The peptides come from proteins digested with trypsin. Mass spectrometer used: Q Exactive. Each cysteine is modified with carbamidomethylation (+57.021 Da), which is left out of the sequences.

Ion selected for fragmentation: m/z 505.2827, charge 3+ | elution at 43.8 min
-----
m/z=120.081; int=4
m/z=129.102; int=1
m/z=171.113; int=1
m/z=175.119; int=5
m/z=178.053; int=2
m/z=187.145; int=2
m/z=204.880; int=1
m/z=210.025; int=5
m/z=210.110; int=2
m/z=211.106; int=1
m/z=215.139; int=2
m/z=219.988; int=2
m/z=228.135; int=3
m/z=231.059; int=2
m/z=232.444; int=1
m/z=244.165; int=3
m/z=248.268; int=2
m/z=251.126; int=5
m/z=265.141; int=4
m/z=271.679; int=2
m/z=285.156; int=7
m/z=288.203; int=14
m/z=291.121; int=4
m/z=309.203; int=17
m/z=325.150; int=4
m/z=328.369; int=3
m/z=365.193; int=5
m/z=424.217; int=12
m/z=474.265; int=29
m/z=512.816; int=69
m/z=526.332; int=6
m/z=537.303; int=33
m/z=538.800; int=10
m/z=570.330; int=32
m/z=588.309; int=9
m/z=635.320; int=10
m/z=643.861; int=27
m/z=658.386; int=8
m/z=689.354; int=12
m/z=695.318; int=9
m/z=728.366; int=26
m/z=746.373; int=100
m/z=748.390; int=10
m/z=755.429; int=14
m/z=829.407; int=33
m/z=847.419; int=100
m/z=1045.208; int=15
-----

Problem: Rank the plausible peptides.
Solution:
1) LGNIGVLTGTNGEIR 99%

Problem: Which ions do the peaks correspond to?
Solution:
175.119 → y1
288.203 → y2
474.265 → y4
588.309 → y5
689.354 → y6
746.373 → y7
847.419 → y8
424.217 → y8++
171.113 → b2
285.156 → b3
728.366 → y7-H2O
829.407 → y8-H2O
537.303 → b6-NH3
187.145 → LT-CO internal
215.139 → LT internal
228.135 → NI internal

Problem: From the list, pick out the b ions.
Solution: b2 and b3.

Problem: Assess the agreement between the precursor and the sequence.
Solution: Referenced to the computed m/z of 505.2826, the error is +0.2 ppm.

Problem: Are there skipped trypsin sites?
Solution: Missed cleavages: none.